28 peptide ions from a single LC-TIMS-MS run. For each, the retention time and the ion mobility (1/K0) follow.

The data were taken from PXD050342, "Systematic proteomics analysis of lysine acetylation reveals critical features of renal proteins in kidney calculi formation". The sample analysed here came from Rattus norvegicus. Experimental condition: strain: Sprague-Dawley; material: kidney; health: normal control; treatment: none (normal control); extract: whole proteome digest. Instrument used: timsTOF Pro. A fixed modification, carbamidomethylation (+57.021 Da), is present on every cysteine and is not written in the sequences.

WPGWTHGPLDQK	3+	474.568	46.7	0.784
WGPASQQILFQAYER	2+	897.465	68.7	1.127
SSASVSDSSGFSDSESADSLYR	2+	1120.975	38.3	1.232
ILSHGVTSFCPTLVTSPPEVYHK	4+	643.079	57.8	0.922
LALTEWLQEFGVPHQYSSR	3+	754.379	80.2	0.944
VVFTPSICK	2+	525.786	39.1	0.871
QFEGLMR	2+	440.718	32.7	0.811
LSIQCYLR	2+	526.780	51.5	0.885
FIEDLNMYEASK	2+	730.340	52.4	1.019
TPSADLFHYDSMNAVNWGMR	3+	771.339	71.6	0.928
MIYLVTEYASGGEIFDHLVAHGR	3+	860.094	78.9	1.067
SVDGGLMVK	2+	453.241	25.1	0.814
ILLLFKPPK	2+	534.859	58.1	0.914
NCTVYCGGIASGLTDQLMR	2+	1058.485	68.2	1.201
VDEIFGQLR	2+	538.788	49.8	0.883
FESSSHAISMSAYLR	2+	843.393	44.2	1.113
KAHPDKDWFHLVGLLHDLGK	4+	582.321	68.8	0.859
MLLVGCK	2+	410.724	30.8	0.775
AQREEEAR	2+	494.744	4.2	0.855
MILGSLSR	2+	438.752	50.1	0.796
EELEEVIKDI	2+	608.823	69.0	0.929
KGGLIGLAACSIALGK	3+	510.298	62.0	0.828
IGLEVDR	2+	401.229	26.2	0.767
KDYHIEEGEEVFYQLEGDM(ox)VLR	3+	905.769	69.2	1.024
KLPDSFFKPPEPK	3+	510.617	41.9	0.886
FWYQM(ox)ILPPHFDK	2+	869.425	72.9	1.133
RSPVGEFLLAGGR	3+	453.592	49.5	0.811
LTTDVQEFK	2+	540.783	28.7	0.886